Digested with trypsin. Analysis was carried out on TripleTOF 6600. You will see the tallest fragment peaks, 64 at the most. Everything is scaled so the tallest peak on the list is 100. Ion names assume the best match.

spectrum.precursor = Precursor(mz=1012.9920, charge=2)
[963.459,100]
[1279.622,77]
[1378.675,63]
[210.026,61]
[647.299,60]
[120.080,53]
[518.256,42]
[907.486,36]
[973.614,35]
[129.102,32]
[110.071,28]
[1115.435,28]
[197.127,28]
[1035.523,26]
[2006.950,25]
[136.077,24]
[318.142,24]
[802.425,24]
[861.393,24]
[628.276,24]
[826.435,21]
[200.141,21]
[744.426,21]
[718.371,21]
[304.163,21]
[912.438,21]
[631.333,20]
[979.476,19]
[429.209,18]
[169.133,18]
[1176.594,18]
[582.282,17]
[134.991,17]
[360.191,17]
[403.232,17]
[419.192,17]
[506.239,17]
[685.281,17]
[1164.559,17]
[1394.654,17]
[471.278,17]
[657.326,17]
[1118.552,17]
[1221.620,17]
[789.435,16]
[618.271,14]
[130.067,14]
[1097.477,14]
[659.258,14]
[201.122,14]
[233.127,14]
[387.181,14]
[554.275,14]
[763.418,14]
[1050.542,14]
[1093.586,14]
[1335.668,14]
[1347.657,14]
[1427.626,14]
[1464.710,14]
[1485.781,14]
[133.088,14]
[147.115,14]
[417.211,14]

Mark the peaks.
304.163 y2 +ER, 403.232 y3 +V, 631.333 y5 +LD, 744.426 y6 +L, 907.486 y7 +Y, 1279.622 y10 +DEQ, 1378.675 y11 +V, 963.459 y16(2+), 197.127 b2 +VP, 360.191 b3 +Y, 417.211 b4 +G, 518.256 b5 +T, 647.299 b6 +E, 861.393 b8 +VD, 1394.654 b12, 169.133 a2, 318.142 internal-PYG, 419.192 internal-PYGT, 136.077 imm(Y)

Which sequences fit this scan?
VPYGTEVDEQYLLDVER
Certainty: 99%

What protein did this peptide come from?
3-hydroxyacyl-CoA dehydrogenase (BK774_28635, A0A9X6KA03), residues 749 to 765 (shared; other genes: 16).

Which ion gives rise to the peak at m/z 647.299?
The ion observed at m/z 647.299 is b6. It represents the first 6 residues (VPYGTE), charge 1+.